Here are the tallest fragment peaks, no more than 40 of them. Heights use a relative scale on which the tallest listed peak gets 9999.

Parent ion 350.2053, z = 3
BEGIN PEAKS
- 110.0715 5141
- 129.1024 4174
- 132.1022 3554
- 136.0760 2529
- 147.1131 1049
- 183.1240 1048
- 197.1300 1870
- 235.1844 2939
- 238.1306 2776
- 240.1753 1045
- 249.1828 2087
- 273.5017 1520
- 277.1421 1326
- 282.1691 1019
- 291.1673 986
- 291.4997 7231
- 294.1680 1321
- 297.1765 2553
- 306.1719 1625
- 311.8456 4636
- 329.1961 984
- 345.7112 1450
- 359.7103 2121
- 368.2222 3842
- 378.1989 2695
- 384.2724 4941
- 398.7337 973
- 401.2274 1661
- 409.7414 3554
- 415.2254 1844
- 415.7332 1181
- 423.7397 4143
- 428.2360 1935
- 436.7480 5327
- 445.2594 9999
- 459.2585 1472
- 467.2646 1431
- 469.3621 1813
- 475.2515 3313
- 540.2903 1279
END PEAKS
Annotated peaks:
132.1022: y(1)
136.0760: Imm-Y
359.7103: b(5) 2+
415.2254: b(6)-NH3 2+
423.7397: b(6) 2+
459.2585: b(7) 2+
Likeliest peptide: NRRKYQAL (probable)
PTMs: none; Chemical formula: C45H77N17O12; Intensity explained: 15%; Bond coverage: 3 of 7; From protein: TCF3 fusion partner (TFPT, P0C1Z6); Taxon: Homo sapiens; Measured neutral mass: 1047.594 Da

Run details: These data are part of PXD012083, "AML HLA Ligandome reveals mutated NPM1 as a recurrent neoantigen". Source organism: Homo sapiens. Digestion protocol: none (no protease). Acquired with HCD fragmentation.